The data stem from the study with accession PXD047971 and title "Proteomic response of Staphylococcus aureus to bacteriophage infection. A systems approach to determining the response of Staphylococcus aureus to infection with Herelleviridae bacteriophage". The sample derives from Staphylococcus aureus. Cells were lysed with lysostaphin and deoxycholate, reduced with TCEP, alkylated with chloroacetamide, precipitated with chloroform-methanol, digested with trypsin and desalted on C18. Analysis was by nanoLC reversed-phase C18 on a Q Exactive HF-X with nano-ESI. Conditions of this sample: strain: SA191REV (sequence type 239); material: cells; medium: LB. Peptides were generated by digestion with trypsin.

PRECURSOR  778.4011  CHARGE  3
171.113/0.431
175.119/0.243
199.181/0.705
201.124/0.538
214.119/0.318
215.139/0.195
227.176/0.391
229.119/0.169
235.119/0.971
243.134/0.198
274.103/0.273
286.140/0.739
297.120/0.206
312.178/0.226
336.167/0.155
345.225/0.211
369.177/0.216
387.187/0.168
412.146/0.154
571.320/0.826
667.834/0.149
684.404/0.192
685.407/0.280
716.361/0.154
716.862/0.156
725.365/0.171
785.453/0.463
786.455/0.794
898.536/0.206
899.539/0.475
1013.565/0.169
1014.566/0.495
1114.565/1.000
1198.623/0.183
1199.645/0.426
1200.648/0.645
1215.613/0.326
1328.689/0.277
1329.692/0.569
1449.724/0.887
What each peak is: y9+ at 1114.565; y12+ at 1449.724; b3+ at 286.140; b2+ at 171.113; y10+ at 1215.613; int GDT at 274.103; y1+ at 175.119; y2+ at 312.178; y12++ at 725.365; int IGDT at 387.187; y12-H2O++ isotope at 716.862; int PHT at 336.167; y12-H2O++ at 716.361; y11-H2O++ at 667.834
Call: GIDIGDTIVPHTPFTQLSEHR
How sure: 0.90
Other contenders: none
PTMs: none; Calculated monoisotopic mass: 2332.1812 Da; Intensity explained: 33%; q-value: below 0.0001
Likely also present: ILEGQDITLPELGR, charge 2, m/z 777.43; its peaks: b2+ at 227.176; y3+ at 345.225; y5+ at 571.320; y6+ at 684.404; y7+ at 785.453; y8+ at 898.536; y9+ at 1013.565